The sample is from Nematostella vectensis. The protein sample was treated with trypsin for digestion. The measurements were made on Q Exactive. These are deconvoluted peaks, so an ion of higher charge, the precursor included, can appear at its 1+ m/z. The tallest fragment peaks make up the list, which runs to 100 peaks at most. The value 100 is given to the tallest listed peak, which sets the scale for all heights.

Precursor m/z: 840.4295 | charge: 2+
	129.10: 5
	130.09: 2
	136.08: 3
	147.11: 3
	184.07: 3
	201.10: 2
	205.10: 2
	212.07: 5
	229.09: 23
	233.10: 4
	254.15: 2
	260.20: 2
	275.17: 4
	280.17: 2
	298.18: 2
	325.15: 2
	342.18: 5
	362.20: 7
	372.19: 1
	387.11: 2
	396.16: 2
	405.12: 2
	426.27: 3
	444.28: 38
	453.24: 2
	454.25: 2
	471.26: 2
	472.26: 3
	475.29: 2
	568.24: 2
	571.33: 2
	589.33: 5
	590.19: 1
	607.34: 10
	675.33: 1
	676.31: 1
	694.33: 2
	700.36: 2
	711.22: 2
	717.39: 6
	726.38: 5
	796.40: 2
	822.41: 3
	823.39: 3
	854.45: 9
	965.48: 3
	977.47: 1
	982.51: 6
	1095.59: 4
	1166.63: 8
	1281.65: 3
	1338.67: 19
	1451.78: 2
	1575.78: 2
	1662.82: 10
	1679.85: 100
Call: NNIGDALQHQNISGAK 99%
Mods: none; Precursor mass error: +3.4 ppm; Matched intensity: 67%; Backbone bonds with an ion: 13 of 15; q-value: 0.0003
Peak assignments: 129.10 is y1-H2O, 130.09 is y1-NH3, 147.11 is y1, 201.10 is a2, 212.07 is b2-NH3, 229.09 is b2, 275.17 is y3, 325.15 is b3-NH3, 342.18 is b3, 362.20 is y4, 372.19 is internal NISG, 475.29 is y5, 568.24 is b6-NH3, 589.33 is y6, 694.33 is b13-H2O++, 700.36 is y7-NH3, 717.39 is y7, 726.38 is y14++, 854.45 is y8, 965.48 is y9-NH3, 982.51 is y9, 1095.59 is y10, 1166.63 is y11, 1281.65 is y12, 1338.67 is y13, 1679.85 is prec